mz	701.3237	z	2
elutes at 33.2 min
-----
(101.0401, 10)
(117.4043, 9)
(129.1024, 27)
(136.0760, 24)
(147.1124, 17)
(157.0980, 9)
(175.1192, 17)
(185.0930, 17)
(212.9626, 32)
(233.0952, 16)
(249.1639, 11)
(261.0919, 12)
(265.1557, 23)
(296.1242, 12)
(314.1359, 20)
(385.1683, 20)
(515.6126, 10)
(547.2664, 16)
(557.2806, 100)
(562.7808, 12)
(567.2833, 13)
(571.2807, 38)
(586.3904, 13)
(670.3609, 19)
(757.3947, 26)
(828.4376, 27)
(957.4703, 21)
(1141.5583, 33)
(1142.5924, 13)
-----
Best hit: MEPSEASLPGGGNR
ID confidence: 0.99
Formula: C56H92N18O22S; Theoretical neutral mass: 1400.6354 Da; Precursor error: -1.8 ppm; Intensity explained: 65%; Bonds covered: 7 of 13; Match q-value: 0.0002; Species: Bos taurus; Residues the ladder does not order: M1-E2, P3-S4, P9-N13
Peak labels:
mz,ion
157.0980,PS-CO internal
175.1192,y1
185.0930,PS internal
233.0952,a2
261.0919,b2
296.1242,EPS-H2O internal
314.1359,EPS internal
385.1683,PSEA internal
557.2806,y6
562.7808,y12-NH3++
571.2807,y12++
670.3609,y7
757.3947,y8
828.4376,y9
957.4703,y10
1141.5583,y12

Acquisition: Source species: Bos taurus. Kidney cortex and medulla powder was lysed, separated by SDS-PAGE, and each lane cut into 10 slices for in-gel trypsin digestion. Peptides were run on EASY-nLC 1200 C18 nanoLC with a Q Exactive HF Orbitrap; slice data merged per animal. The peptides come from proteins digested with trypsin. Measurements were performed with Q Exactive HF as the instrument.